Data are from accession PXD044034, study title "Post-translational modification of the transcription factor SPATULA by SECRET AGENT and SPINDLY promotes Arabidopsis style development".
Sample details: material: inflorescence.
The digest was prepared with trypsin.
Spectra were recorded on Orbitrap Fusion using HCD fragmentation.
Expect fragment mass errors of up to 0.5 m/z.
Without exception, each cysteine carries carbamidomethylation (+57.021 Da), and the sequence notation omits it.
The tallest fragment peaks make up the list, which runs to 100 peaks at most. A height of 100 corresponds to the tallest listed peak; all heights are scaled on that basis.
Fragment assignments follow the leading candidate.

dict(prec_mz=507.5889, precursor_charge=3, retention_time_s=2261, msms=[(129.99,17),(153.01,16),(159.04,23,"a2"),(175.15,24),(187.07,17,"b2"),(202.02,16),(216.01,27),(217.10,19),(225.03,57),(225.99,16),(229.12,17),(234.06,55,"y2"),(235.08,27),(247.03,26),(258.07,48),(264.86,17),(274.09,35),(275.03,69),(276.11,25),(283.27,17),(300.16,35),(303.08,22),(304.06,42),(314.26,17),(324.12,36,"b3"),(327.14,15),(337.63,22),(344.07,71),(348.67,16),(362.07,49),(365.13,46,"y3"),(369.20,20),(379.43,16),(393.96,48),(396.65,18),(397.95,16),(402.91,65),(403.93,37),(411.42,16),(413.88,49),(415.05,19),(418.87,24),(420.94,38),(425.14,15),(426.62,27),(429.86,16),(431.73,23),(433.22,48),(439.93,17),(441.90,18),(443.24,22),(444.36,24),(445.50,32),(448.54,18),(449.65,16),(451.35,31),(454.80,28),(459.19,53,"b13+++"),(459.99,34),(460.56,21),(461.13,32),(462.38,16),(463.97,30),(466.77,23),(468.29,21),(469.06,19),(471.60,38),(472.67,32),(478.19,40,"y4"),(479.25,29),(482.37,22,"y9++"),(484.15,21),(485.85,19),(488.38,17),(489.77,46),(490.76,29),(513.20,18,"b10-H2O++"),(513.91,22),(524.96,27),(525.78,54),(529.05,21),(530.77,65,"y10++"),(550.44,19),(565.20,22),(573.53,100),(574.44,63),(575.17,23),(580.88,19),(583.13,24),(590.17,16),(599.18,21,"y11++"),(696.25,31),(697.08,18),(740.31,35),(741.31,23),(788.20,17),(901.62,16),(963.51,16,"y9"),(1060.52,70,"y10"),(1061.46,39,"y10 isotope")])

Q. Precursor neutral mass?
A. 1519.745 Da, which is the difference m/z − 1.00728 multiplied by 3.

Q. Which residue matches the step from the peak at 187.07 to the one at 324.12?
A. The spacing comes out at 137.05. That corresponds to histidine (H), residue mass 137.06.

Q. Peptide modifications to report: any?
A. No, there is none to report.

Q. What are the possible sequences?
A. VSHHPPSDSVLMSK
Assignment confidence: 0.99
Not ruled out: none

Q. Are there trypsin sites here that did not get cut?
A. There are none.

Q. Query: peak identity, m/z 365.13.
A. The identity of the m/z 365.13 peak is y3: the last 3 residues (MSK), charge 1+.

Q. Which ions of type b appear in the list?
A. b2, b3 and b13.

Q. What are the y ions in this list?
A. y2, y3, y4, y9, y10 and y11.